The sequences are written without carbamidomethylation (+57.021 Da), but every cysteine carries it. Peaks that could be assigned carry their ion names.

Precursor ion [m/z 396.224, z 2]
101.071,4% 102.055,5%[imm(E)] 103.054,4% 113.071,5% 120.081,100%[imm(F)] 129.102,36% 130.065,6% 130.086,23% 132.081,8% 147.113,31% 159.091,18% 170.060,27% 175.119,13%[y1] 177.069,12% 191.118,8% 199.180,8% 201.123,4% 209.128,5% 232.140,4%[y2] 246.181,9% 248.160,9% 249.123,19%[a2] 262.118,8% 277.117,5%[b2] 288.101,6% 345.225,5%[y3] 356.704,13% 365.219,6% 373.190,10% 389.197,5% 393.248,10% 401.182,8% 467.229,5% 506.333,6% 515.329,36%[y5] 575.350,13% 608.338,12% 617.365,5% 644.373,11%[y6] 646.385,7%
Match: FEGLIGR
Probability correct: 98%
Other possibilities: none
Mods: none
Chemical formula: C36H58N10O10
Explained intensity: 38%
Backbone bonds with an ion: 5 of 6
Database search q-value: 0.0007
Protein's organism: Chlorella vulgaris
Measured neutral mass: 790.433 Da
Order taken from the database: G3-L4

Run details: Sampled organism(s): Chlorella vulgaris. The sample: material: whole cells; treatment: spark discharge; extract: pellet; time: directly processed. The peptides come from proteins digested with trypsin. Spectra were recorded on Q Exactive using HCD fragmentation.